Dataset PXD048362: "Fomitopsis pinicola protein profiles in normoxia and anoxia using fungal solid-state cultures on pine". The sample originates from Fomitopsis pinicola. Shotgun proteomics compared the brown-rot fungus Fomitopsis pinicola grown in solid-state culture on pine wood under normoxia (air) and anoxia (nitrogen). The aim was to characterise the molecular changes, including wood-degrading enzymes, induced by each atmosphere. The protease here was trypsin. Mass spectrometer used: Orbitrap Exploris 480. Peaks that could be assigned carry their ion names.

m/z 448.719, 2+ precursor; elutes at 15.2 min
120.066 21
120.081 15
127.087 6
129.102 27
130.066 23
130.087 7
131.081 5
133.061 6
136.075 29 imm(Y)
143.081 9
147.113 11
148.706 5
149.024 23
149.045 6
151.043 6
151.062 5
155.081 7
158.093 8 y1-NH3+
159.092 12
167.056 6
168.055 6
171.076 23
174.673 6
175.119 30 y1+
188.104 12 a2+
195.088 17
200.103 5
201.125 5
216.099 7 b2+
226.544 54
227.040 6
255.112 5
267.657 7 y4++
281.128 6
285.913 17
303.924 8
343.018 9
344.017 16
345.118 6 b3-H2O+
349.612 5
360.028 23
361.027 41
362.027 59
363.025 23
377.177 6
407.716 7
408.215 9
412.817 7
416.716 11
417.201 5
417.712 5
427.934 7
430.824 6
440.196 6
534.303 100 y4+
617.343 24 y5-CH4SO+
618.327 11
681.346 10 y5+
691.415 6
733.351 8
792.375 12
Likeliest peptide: NTM[Oxidation]PYVR
Certainty: 80%
Observed mass: 895.423 Da